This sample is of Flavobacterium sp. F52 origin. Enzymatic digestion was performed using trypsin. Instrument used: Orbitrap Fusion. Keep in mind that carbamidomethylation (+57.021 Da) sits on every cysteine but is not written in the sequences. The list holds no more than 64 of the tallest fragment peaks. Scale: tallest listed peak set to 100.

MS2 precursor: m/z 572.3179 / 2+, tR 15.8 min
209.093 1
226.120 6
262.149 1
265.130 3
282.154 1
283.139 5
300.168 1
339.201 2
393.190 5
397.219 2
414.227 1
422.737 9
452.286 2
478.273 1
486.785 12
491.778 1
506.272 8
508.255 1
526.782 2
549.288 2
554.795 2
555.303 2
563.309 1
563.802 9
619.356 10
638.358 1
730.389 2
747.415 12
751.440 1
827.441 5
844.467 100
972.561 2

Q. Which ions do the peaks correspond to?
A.
y(2): 262.149
b(3)-H2O: 282.154
b(3)-NH3: 283.139
b(3): 300.168
PQI internal: 339.201
y(3): 393.190
b(4): 397.219
y(7)-NH3++: 414.227
y(7)++: 422.737
PQII internal: 452.286
y(8)-NH3++: 478.273
y(8)++: 486.785
y(4): 506.272
precursor-H2O++: 563.309
precursor-NH3++: 563.802
y(5): 619.356
b(6): 638.358
y(6)-NH3: 730.389
y(6): 747.415
b(7): 751.440
y(7)-NH3: 827.441
y(7): 844.467
y(8): 972.561

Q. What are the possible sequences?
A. GNKPQIIMSR (0.99)